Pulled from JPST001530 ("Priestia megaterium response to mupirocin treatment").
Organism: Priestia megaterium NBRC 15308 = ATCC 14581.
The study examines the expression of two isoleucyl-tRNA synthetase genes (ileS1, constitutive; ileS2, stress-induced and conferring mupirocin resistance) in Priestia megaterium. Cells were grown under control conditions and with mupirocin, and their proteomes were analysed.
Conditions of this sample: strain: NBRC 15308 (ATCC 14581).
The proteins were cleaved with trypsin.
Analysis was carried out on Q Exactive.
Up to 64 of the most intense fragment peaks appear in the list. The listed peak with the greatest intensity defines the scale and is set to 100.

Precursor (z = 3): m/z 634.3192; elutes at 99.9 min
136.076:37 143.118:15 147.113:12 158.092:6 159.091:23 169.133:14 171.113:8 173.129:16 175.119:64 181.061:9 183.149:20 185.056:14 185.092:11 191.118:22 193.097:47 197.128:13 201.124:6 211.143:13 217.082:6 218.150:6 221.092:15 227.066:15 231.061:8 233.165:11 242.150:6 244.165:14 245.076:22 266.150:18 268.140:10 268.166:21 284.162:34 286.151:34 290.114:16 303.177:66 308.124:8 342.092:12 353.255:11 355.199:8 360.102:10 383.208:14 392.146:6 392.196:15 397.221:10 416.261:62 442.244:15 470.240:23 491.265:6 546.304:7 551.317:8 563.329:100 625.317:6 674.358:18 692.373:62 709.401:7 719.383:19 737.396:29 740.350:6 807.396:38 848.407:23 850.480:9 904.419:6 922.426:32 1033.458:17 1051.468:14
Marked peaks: 175.12 y1 +R; 303.18 y2 +Q; 416.26 y3 +I; 563.33 y4 +F; 692.37 y5 +E; 807.40 y6 +D; 922.43 y7 +D; 1051.47 y8 +E; 185.09 b2 +SP; 284.16 b3 +V; 470.24 b4 +W; 737.40 b7 +PLG; 850.48 b8 +I; 158.09 y1-NH3; 286.15 y2-NH3; 546.30 y4-NH3; 674.36 y5-H2O; 904.42 y7-H2O; 1033.46 y8-H2O; 266.15 b3-H2O; 719.38 b7-H2O; 442.24 a4; 709.40 a7; 143.12 int(LG-CO); 169.13 int(PV-CO); 171.11 int(LG); 183.15 int(PL-CO); 197.13 int(PV); 211.14 int(PL); 217.08 int(ED-CO); 227.07 int(ED-H2O); 231.06 int(DD); 242.15 int(IQ); 245.08 int(ED); 268.17 int(PLG); 342.09 int(EDD-H2O); 360.10 int(EDD); 383.21 int(PVW); 392.15 int(DEF); 397.22 int(WPL); 625.32 int(PLGIED); 159.09 imm. W
Interpretation: SPVWPLGIEDDEFIQR
Confidence: 0.99
PTMs: none
Molecular formula: C87H129N21O27
Monoisotopic mass: 1899.9367 Da
Mass error: -0.5 ppm
Cleavages seen: 12 of 15
Residues the ladder does not order: S1-P2, P5-G7